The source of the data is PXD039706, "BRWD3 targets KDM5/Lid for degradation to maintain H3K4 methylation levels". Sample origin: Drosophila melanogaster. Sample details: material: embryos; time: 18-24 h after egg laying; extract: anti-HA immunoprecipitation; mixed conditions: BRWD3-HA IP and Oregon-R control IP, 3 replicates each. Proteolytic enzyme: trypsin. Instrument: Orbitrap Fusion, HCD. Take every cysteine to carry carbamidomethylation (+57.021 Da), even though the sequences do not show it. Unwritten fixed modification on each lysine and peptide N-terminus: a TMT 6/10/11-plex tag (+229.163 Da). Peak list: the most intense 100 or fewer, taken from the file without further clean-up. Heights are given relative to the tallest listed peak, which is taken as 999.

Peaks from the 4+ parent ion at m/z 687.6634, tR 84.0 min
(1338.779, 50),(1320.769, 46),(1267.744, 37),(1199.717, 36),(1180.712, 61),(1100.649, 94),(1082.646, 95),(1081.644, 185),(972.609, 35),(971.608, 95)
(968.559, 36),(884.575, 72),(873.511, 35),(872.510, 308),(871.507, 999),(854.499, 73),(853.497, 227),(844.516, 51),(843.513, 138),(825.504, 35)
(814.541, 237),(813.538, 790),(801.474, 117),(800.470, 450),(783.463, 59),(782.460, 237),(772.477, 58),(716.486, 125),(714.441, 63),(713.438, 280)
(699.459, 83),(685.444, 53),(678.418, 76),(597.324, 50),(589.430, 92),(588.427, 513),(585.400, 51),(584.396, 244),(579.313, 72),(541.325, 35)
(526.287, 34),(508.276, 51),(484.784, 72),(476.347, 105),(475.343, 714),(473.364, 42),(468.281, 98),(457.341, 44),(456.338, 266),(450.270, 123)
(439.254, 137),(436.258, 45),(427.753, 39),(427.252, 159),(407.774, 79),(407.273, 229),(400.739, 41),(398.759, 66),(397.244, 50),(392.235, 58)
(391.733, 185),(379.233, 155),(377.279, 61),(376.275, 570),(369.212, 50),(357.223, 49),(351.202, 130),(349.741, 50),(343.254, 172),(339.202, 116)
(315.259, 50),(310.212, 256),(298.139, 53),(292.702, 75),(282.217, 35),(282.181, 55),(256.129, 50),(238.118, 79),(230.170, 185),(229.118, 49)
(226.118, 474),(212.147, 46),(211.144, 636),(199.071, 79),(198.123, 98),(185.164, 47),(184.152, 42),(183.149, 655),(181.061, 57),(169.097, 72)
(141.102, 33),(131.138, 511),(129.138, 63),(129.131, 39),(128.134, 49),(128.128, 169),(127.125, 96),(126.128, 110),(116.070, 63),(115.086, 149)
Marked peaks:
126.128 → tag reporter
127.125 → tag reporter
128.128 → tag reporter
128.134 → tag reporter
129.131 → tag reporter
129.138 → tag reporter
131.138 → tag reporter
141.102 → internal AP-CO
169.097 → internal AP
183.149 → internal PI-CO
184.152 → internal PI-CO M+1
198.123 → internal PQ-CO
211.144 → internal PI
212.147 → internal PI M+1
226.118 → internal PQ
229.118 → internal VE
230.170 → intact tag
238.118 → internal SAP-H2O
256.129 → internal SAP
282.181 → internal API
310.212 → internal PIV
315.259 → a1
339.202 → internal PQI
343.254 → b1
369.212 → internal SAPI
376.275 → y1
377.279 → y1 M+1
397.244 → internal PIVS
398.759 → y5-NH3 2+
407.273 → y5 2+
407.774 → y5 2+ M+1
439.254 → internal PLVE
456.338 → b2
457.341 → b2 M+1
468.281 → internal PIVSA
475.343 → y2
476.347 → y2 M+1
526.287 → internal PLVES
584.396 → b3
585.400 → b3 M+1
588.427 → y3
589.430 → y3 M+1
597.324 → internal PLVESA
685.444 → a4
699.459 → y4-NH3
713.438 → b4
714.441 → b4 M+1
716.486 → y4
772.477 → a5
782.460 → b5-H2O
783.463 → b5-H2O M+1
800.470 → b5
801.474 → b5 M+1
813.538 → y5
814.541 → y5 M+1
843.513 → a6
844.516 → a6 M+1
853.497 → b6-H2O
854.499 → b6-H2O M+1
871.507 → b6
872.510 → b6 M+1
873.511 → b6 M+2
884.575 → y6
968.559 → b7
971.608 → y7
972.609 → y7 M+1
1081.644 → b8
1082.646 → b8 M+1
1100.649 → y8
1180.712 → b9
1199.717 → y9
1267.744 → b10
1320.769 → b11-H2O
1338.779 → b11
Peptide matches: {"ILQESAPIVSAPLVESAPQIVK": "99%"}
Modifications: only the fixed ones; Molecular formula: C120[13C]8H217N27[15N]2O36; Mass error: -0.2 ppm; Share of listed intensity explained: 87%; Cleavages seen: 20 of 21